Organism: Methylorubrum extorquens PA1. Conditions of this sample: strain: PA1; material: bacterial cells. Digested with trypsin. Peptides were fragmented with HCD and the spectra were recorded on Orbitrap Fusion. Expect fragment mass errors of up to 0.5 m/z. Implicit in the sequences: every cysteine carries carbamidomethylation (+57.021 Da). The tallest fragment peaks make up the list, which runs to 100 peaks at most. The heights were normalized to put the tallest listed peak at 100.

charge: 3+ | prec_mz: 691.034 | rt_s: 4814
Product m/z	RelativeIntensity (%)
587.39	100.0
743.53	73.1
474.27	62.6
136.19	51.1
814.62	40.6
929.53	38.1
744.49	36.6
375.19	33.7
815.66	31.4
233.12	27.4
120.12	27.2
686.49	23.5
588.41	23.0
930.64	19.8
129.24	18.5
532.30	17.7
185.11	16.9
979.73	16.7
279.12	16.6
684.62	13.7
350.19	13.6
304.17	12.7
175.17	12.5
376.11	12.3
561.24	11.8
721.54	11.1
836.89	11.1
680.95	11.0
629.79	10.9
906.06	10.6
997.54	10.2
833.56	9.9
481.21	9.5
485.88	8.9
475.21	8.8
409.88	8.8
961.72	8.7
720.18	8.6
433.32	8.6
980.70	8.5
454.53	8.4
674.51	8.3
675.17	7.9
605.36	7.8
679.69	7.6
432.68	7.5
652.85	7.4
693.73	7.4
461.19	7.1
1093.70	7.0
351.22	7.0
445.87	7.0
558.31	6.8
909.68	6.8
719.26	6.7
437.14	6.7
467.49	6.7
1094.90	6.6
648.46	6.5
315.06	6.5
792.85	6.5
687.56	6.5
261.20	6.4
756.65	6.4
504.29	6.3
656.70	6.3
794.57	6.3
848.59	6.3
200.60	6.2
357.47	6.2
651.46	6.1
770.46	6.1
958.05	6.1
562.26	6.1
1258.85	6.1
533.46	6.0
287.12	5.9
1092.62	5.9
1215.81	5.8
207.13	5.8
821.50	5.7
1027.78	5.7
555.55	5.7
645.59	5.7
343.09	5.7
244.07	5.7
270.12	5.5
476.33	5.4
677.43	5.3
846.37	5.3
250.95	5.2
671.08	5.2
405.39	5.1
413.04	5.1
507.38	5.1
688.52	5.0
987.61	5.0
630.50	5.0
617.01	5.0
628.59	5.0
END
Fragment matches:
120.12 immonium F
136.19 immonium Y
175.17 y1+
233.12 a2+
261.20 b2+
304.17 y2+
375.19 y3+
376.11 y3+ M+1
474.27 y4+
475.21 y4+ M+1
481.21 b9-H2O++
504.29 b4+
587.39 y5+
588.41 y5+ M+1
629.79 b11++
651.46 b5+
684.62 b13-H2O++
686.49 y6+
687.56 y6+ M+1
743.53 y7+
744.49 y7+ M+1
814.62 y8+
821.50 b7+
906.06 y17++
929.53 y9+
930.64 y9+ M+1
1092.62 y10+
Peptide call: FIKDFGLSAYDAGVLVAER
Chance of being right: 0.99
Not ruled out: none
Mods: none | Molecular formula: C96H147N23O28 | Theoretical neutral mass: 2070.0786 Da | Share of listed intensity explained: 54% | Cleavages seen: 14 of 18 | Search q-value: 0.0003 | Source protein: Aspartyl/glutamyl-tRNA(Asn/Gln) amidotransferase subunit B (gatB, A9VWZ8) | Position in protein: 320-338 | Neutral mass: 2070.080 Da